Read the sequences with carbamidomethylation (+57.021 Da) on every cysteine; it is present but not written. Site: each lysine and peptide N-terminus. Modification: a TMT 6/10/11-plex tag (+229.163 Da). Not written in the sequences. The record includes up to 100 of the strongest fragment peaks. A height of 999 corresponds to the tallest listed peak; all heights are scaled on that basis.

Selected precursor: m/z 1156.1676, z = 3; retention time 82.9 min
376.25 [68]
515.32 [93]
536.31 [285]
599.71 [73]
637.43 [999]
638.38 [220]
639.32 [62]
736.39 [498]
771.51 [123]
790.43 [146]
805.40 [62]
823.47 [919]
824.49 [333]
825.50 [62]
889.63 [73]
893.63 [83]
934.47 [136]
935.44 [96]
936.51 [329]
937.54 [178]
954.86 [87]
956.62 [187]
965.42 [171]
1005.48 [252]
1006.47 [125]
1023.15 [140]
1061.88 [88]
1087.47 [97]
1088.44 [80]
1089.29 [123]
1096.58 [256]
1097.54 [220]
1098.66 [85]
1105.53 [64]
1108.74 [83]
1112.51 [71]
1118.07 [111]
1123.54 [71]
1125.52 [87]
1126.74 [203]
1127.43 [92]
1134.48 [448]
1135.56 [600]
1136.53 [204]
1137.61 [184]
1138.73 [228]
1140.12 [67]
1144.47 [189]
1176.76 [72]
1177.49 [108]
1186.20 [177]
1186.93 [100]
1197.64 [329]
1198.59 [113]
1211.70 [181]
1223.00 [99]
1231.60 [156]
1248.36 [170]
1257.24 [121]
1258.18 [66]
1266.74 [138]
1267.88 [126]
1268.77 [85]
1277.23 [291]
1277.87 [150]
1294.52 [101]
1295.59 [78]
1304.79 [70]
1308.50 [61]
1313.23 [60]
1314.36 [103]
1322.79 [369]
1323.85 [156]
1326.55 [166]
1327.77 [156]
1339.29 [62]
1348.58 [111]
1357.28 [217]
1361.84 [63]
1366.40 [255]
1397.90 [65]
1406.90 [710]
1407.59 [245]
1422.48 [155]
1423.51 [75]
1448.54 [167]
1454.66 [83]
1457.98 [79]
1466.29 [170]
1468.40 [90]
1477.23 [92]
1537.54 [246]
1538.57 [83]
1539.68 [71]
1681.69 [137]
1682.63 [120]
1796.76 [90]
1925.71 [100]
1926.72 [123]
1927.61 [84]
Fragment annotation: 376.25 y1 +K | 536.31 y2 +C | 637.43 y3 +T | 736.39 y4 +V | 823.47 y5 +S | 936.51 y6 +L | 1096.58 y7 +C | 1197.64 y8 +T | 1326.55 y9 +E | 1454.66 y10 +Q | 771.51 y11++ +S | 893.63 y13++ +DE | 965.42 y15++ +GS | 1023.15 y16++ +D | 1087.47 y17++ +Q | 1231.60 y19++ +EC | 1339.29 y22++ +GSA | 515.32 b2 +WV | 790.43 b4 +CD | 934.47 b6 +GS | 1005.48 b7 +A | 1134.48 b8 +E | 1294.52 b9 +C | 1422.48 b10 +Q | 1537.54 b11 +D | 1681.69 b13 +GS | 1796.76 b14 +D | 1925.71 b15 +E | 1135.56 b18++ +SQE | 1186.20 b19++ +T | 1322.79 b21++ +CL | 1466.29 b24++ +SVT | 805.40 y5-H2O | 956.62 y15-H2O++ | 1061.88 b17-H2O++ | 1357.28 b22-H2O++ | 1406.90 b23-H2O++ | 638.38 y3 iso1 | 824.49 y5 iso1 | 935.44 b6 iso1 | 937.54 y6 iso1 | 1006.47 b7 iso1 | 1097.54 y7 iso1 | 1198.59 y8 iso1 | 1295.59 b9 iso1 | 1423.51 b10 iso1 | 1538.57 b11 iso1 | 1682.63 b13 iso1 | 1926.72 b15 iso1
Proposed peptide: WVCDGSAECQDGSDESQETCLSVTCK
Estimated confidence: high, 99%
Alternatives: -
Modifications: only the fixed ones
Formula: C133[13C]8H222N36[15N]2O55S4
Error: -0.7 ppm
Intensity explained: 65%
Protein: Low-density lipoprotein receptor (LDLR, P01130)
Protein's organism: Homo sapiens
Neutral mass: 3465.481 Da

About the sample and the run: The sample originates from Homo sapiens. The sample: fraction: 17. Protease: trypsin. The instrument in this experiment was Orbitrap Fusion Lumos; ions were fragmented by CID. Expect fragment mass errors of up to 0.5 m/z.